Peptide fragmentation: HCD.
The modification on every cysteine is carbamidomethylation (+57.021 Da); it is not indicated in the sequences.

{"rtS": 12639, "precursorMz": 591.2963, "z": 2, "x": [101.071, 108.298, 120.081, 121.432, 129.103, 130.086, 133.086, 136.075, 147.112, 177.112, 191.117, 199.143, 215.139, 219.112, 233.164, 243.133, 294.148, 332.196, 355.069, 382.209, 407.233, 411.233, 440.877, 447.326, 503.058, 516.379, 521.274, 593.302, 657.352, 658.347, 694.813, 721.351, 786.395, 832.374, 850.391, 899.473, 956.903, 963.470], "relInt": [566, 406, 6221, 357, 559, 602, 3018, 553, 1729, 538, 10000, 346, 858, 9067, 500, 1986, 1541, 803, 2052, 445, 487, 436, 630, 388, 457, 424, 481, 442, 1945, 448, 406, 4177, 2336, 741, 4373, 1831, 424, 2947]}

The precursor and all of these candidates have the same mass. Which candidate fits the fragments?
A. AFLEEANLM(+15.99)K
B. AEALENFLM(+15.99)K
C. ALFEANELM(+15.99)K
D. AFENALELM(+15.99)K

AFLEEANLM(+15.99)K, option A.

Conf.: almost certain
Matched peaks: F immonium at 120.081; y1-H2O at 129.103; y1-NH3 at 130.086; y1 at 147.112; a2 at 191.117; internal-LE-CO at 215.139; b2 at 219.112; internal-LE at 243.133; y2 at 294.148; b3 at 332.196; y3 at 407.233; y4 at 521.274; y6-CH4SO at 657.352; y6 at 721.351; y7-CH4SO at 786.395; y7 at 850.391; y8 at 963.470